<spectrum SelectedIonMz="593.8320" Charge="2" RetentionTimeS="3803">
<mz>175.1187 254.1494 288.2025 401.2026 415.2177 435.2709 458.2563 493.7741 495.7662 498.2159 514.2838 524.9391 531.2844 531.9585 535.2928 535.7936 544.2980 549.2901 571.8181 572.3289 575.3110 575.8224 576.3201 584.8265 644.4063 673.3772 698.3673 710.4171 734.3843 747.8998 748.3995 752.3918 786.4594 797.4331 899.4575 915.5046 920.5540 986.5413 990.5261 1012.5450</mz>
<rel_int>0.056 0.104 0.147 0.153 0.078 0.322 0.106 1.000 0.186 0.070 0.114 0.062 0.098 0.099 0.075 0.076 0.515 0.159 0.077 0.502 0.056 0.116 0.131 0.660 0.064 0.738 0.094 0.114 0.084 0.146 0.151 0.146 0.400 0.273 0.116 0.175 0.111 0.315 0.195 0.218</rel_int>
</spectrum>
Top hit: VTAQ(+0.98)LTHFIR (almost certain)
Chemical formula: C54H87N15O15
Error: -1.0 ppm
Share of listed intensity explained: 73%
Backbone bonds with an ion: 9 of 9
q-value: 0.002
Measured neutral mass: 1185.649 Da
Stretches of unproven order: none
Ion assignments: {"y1+": 175.1187, "b3-H2O+": 254.1494, "y2+": 288.2025, "b4+": 401.2026, "internal TAQ(+0.98)L": 415.2177, "y3+": 435.2709, "y7++": 458.2563, "y8++": 493.7741, "b5+": 514.2838, "y9-H2O++": 535.2928, "y9-H2O++ iso1": 535.7936, "y9++": 544.2980, "y4+": 572.3289, "p-H2O++": 584.8265, "y5+": 673.3772, "b7-H2O+": 734.3843, "b7+": 752.3918, "y6+": 786.4594, "b8+": 899.4575, "y7+": 915.5046, "y8+": 986.5413, "b9+": 1012.5450}

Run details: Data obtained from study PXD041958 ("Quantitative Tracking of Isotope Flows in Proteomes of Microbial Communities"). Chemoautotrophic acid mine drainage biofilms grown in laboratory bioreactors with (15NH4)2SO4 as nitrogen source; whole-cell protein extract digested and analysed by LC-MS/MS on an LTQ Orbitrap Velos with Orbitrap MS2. Recorded for this sample: organism: acid mine drainage microbial community; material: biofilm; time: time point 0; setting: laboratory bioreactor, 40 °C, aerobic. Protein digestion was performed with trypsin. The fragmentation method was CID, and the measurements were made on LTQ Orbitrap Velos.